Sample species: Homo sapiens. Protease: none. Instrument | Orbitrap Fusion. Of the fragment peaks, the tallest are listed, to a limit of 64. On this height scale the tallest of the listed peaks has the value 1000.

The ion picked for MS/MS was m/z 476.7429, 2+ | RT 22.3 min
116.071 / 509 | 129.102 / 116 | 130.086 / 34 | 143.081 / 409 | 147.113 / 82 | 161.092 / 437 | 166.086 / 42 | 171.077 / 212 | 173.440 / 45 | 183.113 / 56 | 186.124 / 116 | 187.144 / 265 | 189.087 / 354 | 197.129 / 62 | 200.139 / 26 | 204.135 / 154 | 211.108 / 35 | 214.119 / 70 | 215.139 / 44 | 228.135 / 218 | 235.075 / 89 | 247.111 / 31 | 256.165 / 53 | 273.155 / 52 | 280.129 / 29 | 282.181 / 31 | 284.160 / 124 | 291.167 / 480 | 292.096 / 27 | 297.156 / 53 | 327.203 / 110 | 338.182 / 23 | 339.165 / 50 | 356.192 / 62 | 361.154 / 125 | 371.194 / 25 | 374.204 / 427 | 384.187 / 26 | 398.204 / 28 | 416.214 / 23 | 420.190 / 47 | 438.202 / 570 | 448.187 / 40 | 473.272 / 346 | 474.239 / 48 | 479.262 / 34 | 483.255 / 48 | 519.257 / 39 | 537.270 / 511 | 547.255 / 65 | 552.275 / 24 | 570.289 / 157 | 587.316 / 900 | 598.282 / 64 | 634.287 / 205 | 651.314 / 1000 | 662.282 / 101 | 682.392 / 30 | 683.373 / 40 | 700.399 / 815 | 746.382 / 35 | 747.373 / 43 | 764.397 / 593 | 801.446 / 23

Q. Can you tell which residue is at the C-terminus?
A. Lysine, K.

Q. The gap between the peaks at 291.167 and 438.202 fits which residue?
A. The gap is 147.035, which matches methionine (M) with oxidation, residue mass 147.035.

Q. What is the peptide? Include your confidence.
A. {"STLNVM[Oxidation]SGK": "99%"}

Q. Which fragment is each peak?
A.
m/z 147.113: y1
m/z 204.135: y2
m/z 291.167: y3
m/z 438.202: y4
m/z 537.270: y5
m/z 651.314: y6
m/z 764.397: y7
m/z 189.087: b2
m/z 416.214: b4
m/z 129.102: y1-18
m/z 130.086: y1-17
m/z 186.124: y2-18
m/z 273.155: y3-18
m/z 374.204: y4-64
m/z 420.190: y4-18
m/z 473.272: y5-64
m/z 519.257: y5-18
m/z 587.316: y6-64
m/z 634.287: y6-17
m/z 700.399: y7-64
m/z 746.382: y7-18
m/z 747.373: y7-17
m/z 801.446: y8-64
m/z 171.077: b2-18
m/z 284.160: b3-18
m/z 398.204: b4-18
m/z 161.092: a2
m/z 187.144: internal-TL-28
m/z 197.129: internal-TL-18
m/z 200.139: internal-LN-28
m/z 214.119: internal-NV
m/z 215.139: internal-TL
m/z 228.135: internal-LN
m/z 235.075: internal-M[Oxidation]S
m/z 247.111: internal-VM[Oxidation]
m/z 292.096: internal-M[Oxidation]SG
m/z 327.203: internal-LNV
m/z 361.154: internal-NVM[Oxidation]
m/z 448.187: internal-NVM[Oxidation]S
m/z 474.239: internal-LNVM[Oxidation]